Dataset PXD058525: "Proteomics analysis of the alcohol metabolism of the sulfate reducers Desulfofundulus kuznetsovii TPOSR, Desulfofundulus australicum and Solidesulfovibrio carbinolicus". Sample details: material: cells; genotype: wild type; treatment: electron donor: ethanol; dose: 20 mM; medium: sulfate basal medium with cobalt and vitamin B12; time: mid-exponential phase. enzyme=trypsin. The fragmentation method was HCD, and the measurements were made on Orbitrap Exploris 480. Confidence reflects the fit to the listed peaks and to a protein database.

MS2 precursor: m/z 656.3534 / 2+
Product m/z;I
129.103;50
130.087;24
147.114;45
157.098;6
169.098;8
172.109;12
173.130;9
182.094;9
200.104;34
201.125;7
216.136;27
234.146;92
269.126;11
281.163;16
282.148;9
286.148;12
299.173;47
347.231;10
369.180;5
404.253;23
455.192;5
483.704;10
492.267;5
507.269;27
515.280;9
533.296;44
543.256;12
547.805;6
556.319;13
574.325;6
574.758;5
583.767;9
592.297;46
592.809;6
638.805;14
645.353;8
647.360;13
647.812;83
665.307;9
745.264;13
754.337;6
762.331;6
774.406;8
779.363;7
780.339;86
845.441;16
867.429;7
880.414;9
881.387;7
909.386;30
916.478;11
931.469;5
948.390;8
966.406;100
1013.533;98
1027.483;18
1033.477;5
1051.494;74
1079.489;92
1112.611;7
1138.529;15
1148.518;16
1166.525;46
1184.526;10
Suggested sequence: QAVPAAEAANELK
Match probability: 99%
Chemical formula: C56H94N16O20 | Monoisotopic mass: 1310.6830 Da | Mass error: +7.0 ppm | Intensity explained: 29% | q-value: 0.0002 | Protein: Branched-chain amino acid ABC transporter substrate-binding protein (C3Y92_15025, A0A4P6HST2) | Order taken from the database: Q1-A2, E7-A8, A9-L12
Identified fragments: 129.103 [y1-H2O] | 130.087 [y1-NH3] | 147.114 [y1] | 172.109 [a2] | 182.094 [b2-H2O] | 200.104 [b2] | 281.163 [b3-H2O] | 282.148 [b3-NH3] | 299.173 [b3] | 369.180 [int PAAE] | 507.269 [y10++] | 547.805 [y11-H2O++] | 574.325 [y5] | 774.406 [y7] | 845.441 [y8] | 916.478 [y9] | 1013.533 [y10] | 1112.611 [y11]